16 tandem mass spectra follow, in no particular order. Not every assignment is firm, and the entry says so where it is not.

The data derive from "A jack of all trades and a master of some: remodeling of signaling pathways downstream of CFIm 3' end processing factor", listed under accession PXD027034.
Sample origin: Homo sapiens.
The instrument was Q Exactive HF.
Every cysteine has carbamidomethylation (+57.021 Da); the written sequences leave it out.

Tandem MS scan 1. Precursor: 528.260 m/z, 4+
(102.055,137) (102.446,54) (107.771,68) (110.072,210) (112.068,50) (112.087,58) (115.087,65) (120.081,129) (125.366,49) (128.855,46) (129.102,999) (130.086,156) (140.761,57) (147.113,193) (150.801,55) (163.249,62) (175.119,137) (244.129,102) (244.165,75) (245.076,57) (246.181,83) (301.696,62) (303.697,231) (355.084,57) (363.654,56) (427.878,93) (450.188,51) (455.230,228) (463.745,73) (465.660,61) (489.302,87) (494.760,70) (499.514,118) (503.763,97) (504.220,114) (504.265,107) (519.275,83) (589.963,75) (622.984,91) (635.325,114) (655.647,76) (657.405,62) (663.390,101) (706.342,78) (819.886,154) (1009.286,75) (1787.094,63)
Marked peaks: none made
Potential peptides: no reliable match

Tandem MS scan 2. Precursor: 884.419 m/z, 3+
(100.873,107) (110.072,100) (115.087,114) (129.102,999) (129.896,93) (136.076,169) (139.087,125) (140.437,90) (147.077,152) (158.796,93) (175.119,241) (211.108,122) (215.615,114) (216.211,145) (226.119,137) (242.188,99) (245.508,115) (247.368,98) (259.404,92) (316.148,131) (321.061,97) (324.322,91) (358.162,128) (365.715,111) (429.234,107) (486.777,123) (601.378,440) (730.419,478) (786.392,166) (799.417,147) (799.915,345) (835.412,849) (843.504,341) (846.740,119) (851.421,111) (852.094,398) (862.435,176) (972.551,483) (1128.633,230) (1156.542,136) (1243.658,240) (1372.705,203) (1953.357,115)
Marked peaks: none made
Potential peptides: unassigned

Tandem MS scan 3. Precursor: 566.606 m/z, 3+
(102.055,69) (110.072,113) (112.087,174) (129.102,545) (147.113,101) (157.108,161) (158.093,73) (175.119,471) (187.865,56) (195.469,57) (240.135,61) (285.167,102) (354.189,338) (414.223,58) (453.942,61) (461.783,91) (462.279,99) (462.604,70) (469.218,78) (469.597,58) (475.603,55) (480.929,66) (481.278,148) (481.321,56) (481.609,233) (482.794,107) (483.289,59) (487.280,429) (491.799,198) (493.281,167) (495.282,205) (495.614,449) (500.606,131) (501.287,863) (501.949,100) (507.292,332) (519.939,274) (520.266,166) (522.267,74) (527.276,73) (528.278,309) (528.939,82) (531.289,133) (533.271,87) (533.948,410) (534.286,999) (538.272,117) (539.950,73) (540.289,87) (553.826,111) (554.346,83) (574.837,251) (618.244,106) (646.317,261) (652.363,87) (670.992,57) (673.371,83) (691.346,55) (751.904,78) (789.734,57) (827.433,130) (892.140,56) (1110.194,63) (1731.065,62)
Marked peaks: none made
Potential peptides: no peptide assigned

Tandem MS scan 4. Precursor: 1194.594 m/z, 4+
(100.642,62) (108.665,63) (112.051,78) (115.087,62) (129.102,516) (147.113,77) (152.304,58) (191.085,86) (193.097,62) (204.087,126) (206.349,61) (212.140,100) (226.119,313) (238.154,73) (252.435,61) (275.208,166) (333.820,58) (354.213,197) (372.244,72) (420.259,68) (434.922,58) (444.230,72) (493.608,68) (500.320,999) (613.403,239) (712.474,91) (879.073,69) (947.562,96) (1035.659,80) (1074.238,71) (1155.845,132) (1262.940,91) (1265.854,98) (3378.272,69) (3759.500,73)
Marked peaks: none made
Potential peptides: unidentified

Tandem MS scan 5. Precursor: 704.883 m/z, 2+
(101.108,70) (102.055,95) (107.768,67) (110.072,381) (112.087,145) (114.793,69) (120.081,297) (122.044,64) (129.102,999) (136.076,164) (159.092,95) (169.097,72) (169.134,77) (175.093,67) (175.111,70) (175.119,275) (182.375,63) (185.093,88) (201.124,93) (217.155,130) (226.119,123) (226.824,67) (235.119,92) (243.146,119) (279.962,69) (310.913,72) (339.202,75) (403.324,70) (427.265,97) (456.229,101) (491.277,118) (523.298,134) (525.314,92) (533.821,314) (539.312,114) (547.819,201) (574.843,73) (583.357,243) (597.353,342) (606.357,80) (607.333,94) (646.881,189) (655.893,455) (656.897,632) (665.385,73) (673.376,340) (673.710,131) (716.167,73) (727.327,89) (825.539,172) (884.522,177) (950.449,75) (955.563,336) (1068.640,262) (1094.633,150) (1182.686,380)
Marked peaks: [(217.155, "y2"), (243.146, "b2"), (427.265, "b4"), (884.522, "y8-H3PO4"), (955.563, "y9-H3PO4"), (1068.640, "y10-H3PO4"), (1182.686, "y11-H3PO4"), (226.119, "b2-NH3"), (339.202, "b3-NH3"), (491.277, "b9-H3PO4²⁺"), (1094.633, "b10-H3PO4"), (547.819, "b10-H3PO4²⁺"), (597.353, "b11-H3PO4²⁺"), (101.108, "a1"), (655.893, "parent-H3PO4²⁺"), (102.055, "Imm-E"), (112.087, "Imm-R-NH3")]
Potential peptides:
- KNLALSRES(+79.97)LVV, probability 65%
- KNLALS(+79.97)RESLVV, probability 35%
The doubt is over which residue is modified.
Organism: Homo sapiens

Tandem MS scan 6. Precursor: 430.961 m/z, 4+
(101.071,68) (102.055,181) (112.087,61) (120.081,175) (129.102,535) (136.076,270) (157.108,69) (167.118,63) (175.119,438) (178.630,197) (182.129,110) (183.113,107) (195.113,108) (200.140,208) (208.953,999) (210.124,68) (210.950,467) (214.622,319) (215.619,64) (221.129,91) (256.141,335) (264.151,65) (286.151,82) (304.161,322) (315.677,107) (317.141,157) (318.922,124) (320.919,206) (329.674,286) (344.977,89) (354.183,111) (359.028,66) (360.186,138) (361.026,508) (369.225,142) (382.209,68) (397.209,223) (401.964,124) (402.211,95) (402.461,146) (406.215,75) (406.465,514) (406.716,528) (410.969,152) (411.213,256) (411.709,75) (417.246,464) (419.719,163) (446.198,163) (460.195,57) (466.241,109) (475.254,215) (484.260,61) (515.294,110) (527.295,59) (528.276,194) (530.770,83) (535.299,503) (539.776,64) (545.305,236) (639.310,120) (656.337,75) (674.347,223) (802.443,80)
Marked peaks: [(175.119, "y1"), (304.161, "y2"), (417.246, "y3"), (545.305, "y4"), (674.347, "y5"), (802.443, "y6"), (157.108, "b2²⁺"), (214.622, "b3²⁺"), (460.195, "b6²⁺"), (286.151, "y2-H2O"), (527.295, "y4-H2O"), (528.276, "y4-NH3"), (264.151, "y4-H2O²⁺"), (656.337, "y5-H2O"), (411.213, "b3-NH3"), (256.141, "b4-H3PO4²⁺"), (329.674, "b5-H3PO4²⁺"), (475.254, "b7-H3PO4²⁺"), (539.776, "b8-H3PO4²⁺"), (406.465, "parent-H3PO4⁴⁺"), (101.071, "Imm-Q"), (102.055, "Imm-E"), (112.087, "Imm-R-NH3"), (120.081, "Imm-F"), (136.076, "Imm-Y"), (406.716, "parent-H3PO4⁴⁺ iso1")]
Potential peptides:
- RRDT(+79.97)FYKEQLER, probability 99%
PTMs: phosphorylation on T4
Monoisotopic mass: 1719.8094 Da
Explained intensity: 45%
Organism: Homo sapiens

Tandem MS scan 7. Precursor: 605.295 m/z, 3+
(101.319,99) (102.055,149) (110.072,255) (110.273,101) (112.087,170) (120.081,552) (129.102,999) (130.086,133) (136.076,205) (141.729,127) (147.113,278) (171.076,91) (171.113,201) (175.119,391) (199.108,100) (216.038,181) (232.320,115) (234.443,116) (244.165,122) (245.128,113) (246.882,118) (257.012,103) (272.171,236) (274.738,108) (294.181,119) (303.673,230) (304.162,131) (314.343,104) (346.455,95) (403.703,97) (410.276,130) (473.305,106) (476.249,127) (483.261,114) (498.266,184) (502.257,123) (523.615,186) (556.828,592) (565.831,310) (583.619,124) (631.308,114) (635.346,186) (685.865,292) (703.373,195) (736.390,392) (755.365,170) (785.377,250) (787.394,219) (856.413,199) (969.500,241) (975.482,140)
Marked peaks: [(175.119, "y1"), (304.162, "y2"), (787.394, "y6"), (785.377, "y13²⁺"), (245.128, "b2"), (856.413, "y7-H3PO4"), (969.500, "y8-H3PO4"), (635.346, "y11-H3PO4²⁺"), (685.865, "y12-H3PO4²⁺"), (736.390, "y13-H3PO4²⁺"), (102.055, "Imm-E"), (112.087, "Imm-R-NH3"), (120.081, "Imm-F")]
Potential peptides:
- FPTTATKIS(+79.97)PKEEER, probability 99%
PTMs: phosphorylation on S9
Monoisotopic mass: 1812.8659 Da
Explained intensity: 32%
Organism: Homo sapiens

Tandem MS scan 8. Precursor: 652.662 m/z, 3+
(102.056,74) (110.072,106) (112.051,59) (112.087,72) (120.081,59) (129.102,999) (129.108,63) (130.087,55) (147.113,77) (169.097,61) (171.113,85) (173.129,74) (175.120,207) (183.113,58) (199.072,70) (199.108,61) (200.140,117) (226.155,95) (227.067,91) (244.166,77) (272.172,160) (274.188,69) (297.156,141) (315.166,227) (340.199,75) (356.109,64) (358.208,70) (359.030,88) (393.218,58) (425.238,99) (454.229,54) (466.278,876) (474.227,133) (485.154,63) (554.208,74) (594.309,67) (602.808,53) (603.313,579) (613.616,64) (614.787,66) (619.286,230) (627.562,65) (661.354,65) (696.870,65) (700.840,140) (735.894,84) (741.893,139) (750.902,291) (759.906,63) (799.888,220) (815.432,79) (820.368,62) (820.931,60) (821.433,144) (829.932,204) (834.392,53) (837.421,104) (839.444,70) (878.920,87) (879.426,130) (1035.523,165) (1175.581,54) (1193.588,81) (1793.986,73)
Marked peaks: none made
Potential peptides: none found

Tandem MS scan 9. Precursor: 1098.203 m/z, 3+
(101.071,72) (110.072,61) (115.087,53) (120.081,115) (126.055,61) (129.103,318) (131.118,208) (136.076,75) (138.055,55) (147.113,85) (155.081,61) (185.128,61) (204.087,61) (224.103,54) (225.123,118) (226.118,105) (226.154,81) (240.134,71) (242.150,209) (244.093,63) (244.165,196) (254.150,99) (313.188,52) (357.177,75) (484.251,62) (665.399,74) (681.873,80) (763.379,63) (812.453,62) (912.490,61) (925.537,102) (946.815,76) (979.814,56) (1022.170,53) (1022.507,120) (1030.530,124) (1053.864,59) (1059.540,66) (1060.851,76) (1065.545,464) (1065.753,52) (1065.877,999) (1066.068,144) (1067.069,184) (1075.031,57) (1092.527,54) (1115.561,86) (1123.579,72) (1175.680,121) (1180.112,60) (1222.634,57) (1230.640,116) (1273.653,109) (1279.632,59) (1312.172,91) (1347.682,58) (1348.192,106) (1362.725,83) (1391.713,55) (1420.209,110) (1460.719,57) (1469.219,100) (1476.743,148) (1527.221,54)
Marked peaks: none made
Potential peptides: unidentified

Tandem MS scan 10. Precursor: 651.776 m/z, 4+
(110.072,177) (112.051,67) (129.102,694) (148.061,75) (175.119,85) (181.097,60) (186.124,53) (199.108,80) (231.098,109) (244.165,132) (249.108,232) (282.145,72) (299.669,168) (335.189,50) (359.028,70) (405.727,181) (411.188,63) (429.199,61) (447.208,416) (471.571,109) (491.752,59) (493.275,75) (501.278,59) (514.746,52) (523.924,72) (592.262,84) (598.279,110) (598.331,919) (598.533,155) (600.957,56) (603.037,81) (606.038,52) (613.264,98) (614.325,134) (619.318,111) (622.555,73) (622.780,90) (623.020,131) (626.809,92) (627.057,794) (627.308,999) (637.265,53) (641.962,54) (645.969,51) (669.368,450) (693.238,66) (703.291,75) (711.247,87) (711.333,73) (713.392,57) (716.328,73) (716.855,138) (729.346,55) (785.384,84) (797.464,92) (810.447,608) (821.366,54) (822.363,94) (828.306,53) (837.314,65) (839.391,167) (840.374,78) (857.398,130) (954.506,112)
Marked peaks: none made
Potential peptides: no confident match

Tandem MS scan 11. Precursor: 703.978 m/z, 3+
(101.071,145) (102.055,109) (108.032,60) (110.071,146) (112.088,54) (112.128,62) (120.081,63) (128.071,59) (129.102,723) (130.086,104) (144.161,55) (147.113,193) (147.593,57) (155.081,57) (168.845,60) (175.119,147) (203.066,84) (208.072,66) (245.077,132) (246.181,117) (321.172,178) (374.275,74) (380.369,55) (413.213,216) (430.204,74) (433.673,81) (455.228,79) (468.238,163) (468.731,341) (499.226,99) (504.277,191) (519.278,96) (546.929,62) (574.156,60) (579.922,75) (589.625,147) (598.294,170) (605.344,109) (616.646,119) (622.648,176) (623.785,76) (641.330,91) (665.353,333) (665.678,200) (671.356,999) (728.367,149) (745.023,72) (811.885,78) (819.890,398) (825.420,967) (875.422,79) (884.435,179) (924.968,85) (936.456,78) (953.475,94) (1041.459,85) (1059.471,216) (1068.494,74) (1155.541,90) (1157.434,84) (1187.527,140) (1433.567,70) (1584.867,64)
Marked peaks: [(175.119, "y1"), (504.277, "y4"), (641.330, "y5"), (321.172, "y5²⁺"), (728.367, "y6"), (825.420, "y7"), (413.213, "y7²⁺"), (953.475, "y8"), (1068.494, "y9"), (1155.541, "y10"), (430.204, "b4"), (1157.434, "b11"), (936.456, "y8-NH3"), (468.238, "y8-H2O²⁺"), (468.731, "y8-NH3²⁺"), (499.226, "b5-H3PO4"), (598.294, "b6-H3PO4"), (433.673, "b8-H2O²⁺"), (1059.471, "b11-H3PO4"), (1187.527, "b12-H3PO4"), (101.071, "Imm-Q"), (102.055, "Imm-E"), (110.071, "Imm-H"), (112.088, "Imm-R-NH3")]
Potential peptides:
- SGRES(+79.97)VSTASDQPSHSLER, probability 65%
- S(+79.97)GRESVSTASDQPSHSLER, probability 10%
- SGRESVS(+79.97)TASDQPSHSLER, probability 10%
- SGRESVST(+79.97)ASDQPSHSLER, probability 5%
The doubt is over which residue is modified.
Organism: Homo sapiens

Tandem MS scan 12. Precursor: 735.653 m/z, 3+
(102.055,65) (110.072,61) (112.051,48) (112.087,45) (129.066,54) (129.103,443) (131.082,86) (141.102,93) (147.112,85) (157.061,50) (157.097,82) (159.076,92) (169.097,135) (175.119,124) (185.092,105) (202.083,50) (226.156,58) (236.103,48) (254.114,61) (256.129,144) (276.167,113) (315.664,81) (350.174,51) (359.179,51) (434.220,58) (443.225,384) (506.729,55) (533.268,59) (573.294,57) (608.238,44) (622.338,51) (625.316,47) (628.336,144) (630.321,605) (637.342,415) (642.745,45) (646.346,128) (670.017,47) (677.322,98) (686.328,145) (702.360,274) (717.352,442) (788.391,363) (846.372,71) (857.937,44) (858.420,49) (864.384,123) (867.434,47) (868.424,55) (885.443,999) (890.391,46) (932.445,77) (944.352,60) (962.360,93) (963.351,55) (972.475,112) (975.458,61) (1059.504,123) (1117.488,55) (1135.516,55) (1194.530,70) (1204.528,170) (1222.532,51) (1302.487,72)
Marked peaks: [(175.119, "y1"), (276.167, "y2"), (533.268, "y4"), (630.321, "y5"), (315.664, "y5²⁺"), (717.352, "y6"), (359.179, "y6²⁺"), (788.391, "y7"), (885.443, "y8"), (443.225, "y8²⁺"), (972.475, "y9"), (1059.504, "y10"), (159.076, "b2"), (962.360, "b8"), (350.174, "y6-H2O²⁺"), (867.434, "y8-H2O"), (868.424, "y8-NH3"), (434.220, "y8-H2O²⁺"), (864.384, "b8-H3PO4"), (944.352, "b8-H2O"), (608.238, "b11-H2O²⁺"), (1222.532, "b12-H3PO4"), (131.082, "a2"), (141.102, "PA-CO internal"), (157.097, "PS-CO internal"), (169.097, "PA internal"), (185.092, "PS internal"), (256.129, "SPA internal"), (102.055, "Imm-E"), (112.087, "Imm-R-NH3"), (963.351, "b8 iso1")]
Potential peptides:
- ASS(+79.97)SYRETPSSSPASPQETR, probability 45%
- ASSS(+79.97)YRETPSSSPASPQETR, probability 25%
- ASSSYRET(+79.97)PSSSPASPQETR, probability 15%
- AS(+79.97)SSYRETPSSSPASPQETR, probability 5%
The doubt is over which residue is modified.
Organism: Homo sapiens

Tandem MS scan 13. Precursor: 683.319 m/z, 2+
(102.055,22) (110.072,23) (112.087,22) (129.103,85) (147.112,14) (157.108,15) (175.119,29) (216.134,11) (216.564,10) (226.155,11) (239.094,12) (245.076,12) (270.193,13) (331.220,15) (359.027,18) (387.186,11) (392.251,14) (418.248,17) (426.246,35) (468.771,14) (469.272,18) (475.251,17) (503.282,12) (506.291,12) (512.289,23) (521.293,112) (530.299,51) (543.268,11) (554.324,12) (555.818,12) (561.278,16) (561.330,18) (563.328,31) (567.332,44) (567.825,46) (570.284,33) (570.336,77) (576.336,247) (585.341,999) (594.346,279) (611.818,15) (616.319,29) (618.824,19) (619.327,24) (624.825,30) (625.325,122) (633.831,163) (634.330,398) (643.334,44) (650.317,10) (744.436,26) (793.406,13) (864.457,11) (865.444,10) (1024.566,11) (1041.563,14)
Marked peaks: [(147.112, "y1"), (270.193, "b2"), (793.406, "b6"), (864.457, "b7"), (129.103, "y1-H2O"), (216.134, "y2-H3PO4"), (475.251, "y5-H3PO4"), (744.436, "y7-H3PO4"), (426.246, "b4-H3PO4"), (561.278, "b10-H3PO4²⁺"), (634.330, "parent-H3PO4²⁺"), (112.087, "Imm-R-NH3")]
Potential peptides:
- RLSS(+79.97)LRASTS(+79.97)K, probability 35%
- RLS(+79.97)SLRASTS(+79.97)K, probability 25%
- RLSS(+79.97)LRAST(+79.97)SK, probability 10%
- RLSS(+79.97)LRAS(+79.97)TSK, probability 10%
The doubt is over which residue is modified.
Organism: Homo sapiens

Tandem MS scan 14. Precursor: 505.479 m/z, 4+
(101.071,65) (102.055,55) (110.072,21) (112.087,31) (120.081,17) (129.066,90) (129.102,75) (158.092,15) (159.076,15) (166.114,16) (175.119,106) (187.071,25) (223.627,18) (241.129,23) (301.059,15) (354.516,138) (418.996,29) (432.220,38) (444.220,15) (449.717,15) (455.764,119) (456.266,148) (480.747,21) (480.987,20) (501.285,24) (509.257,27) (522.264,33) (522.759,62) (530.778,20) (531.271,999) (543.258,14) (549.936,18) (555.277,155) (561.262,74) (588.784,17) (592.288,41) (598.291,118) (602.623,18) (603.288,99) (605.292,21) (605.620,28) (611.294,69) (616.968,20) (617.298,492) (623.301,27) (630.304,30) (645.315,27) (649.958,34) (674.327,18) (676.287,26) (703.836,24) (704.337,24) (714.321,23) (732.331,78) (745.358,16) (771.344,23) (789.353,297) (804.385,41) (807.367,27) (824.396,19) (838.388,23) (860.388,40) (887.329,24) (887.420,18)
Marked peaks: [(175.119, "y1"), (432.220, "y3"), (561.262, "y4"), (676.287, "y5"), (804.385, "y6"), (480.747, "y7²⁺"), (531.271, "y8²⁺"), (354.516, "y8³⁺"), (588.784, "y9²⁺"), (649.958, "y15³⁺"), (129.066, "b2"), (158.092, "y1-NH3"), (543.258, "y4-H2O"), (522.264, "y8-H2O²⁺"), (522.759, "y8-NH3²⁺"), (630.304, "y10-H3PO4²⁺"), (703.836, "y11-H3PO4²⁺"), (745.358, "b7-H3PO4"), (860.388, "b8-H3PO4"), (101.071, "a2"), (480.987, "parent-H3PO4⁴⁺"), (159.076, "GE-CO internal"), (187.071, "GE internal"), (444.220, "GETR internal"), (501.285, "DTRK internal"), (102.055, "Imm-E"), (112.087, "Imm-R-NH3"), (120.081, "Imm-F"), (704.337, "y11-H3PO4²⁺ iso1")]
Potential peptides:
- AGETRFT(+79.97)DTRKDEQER, probability 90%
- AGET(+79.97)RFTDTRKDEQER, probability 5%
The doubt is over which residue is modified.
PTMs: phosphorylation on T7
Monoisotopic mass: 2017.8855 Da
Explained intensity: 49%
Organism: Homo sapiens

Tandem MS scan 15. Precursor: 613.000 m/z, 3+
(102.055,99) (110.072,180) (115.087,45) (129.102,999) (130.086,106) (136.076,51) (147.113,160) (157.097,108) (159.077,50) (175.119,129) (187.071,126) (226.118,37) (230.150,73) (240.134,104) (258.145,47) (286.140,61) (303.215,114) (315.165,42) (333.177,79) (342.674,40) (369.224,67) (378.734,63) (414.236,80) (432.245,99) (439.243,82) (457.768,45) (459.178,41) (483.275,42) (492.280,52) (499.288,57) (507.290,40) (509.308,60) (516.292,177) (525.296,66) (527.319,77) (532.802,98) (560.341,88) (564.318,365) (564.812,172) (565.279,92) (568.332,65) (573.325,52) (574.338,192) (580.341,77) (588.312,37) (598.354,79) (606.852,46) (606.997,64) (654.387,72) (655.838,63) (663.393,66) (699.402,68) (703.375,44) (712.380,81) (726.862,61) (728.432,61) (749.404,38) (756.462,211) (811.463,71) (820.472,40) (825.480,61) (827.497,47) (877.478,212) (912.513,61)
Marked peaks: [(147.113, "y1"), (333.177, "y3"), (432.245, "y4"), (560.341, "y5"), (756.462, "y7"), (378.734, "y7²⁺"), (655.838, "y12²⁺"), (712.380, "y13²⁺"), (157.097, "b2"), (286.140, "b3"), (414.236, "b4"), (527.319, "b5"), (598.354, "b6"), (699.402, "b7"), (827.497, "b8"), (457.768, "b9²⁺"), (703.375, "b13²⁺"), (130.086, "y1-NH3"), (315.165, "y3-H2O"), (825.480, "y8-H3PO4"), (912.513, "y9-H3PO4"), (606.852, "y12-H3PO4²⁺"), (663.393, "y13-H3PO4²⁺"), (820.472, "y16-H3PO4²⁺"), (509.308, "b5-H2O"), (492.280, "b10-H3PO4²⁺"), (654.387, "b13-H3PO4²⁺"), (129.102, "a2"), (258.145, "a3"), (580.341, "parent-H3PO4³⁺"), (606.997, "parent-H2O³⁺"), (159.077, "GE-CO internal"), (187.071, "GE internal"), (230.150, "TK internal"), (102.055, "Imm-E")]
Potential peptides:
- VGEKLATKSS(+79.97)PVKVGEK, probability 95%
PTMs: phosphorylation on S10
Monoisotopic mass: 1835.9758 Da
Explained intensity: 56%
Organism: Homo sapiens

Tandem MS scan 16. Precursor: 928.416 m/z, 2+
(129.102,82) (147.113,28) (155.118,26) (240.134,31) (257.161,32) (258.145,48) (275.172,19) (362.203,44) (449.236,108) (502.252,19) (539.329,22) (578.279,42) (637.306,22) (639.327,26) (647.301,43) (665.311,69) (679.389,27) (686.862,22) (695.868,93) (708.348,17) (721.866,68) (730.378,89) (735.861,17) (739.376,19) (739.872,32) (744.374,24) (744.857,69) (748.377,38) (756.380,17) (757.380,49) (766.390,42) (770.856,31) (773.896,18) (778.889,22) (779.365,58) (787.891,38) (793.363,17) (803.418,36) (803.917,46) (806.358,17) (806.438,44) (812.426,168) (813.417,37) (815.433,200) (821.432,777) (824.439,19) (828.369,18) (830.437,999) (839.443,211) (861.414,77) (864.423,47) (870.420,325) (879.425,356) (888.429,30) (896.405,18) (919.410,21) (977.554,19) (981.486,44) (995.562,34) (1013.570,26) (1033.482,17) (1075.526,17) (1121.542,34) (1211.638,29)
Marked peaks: [(147.113, "y1"), (275.172, "y2"), (362.203, "y3"), (449.236, "y4"), (578.279, "y5"), (665.311, "y6"), (981.486, "y9"), (744.857, "y13²⁺"), (637.306, "b5"), (708.348, "b6"), (129.102, "y1-H2O"), (257.161, "y2-H2O"), (258.145, "y2-NH3"), (647.301, "y6-H2O"), (1121.542, "y11-H3PO4"), (639.327, "y12-H3PO4²⁺"), (695.868, "y13-H3PO4²⁺"), (779.365, "y14-H3PO4²⁺"), (539.329, "b5-H3PO4"), (879.425, "parent-H3PO4²⁺"), (919.410, "parent-H2O²⁺")]
Potential peptides:
- LSS(+79.97)LRAS(+79.97)TSKSESSQK, probability 55%
- LSS(+79.97)LRASTSKS(+79.97)ESSQK, probability 20%
- LSS(+79.97)LRASTS(+79.97)KSESSQK, probability 10%
The doubt is over which residue is modified.
Organism: Homo sapiens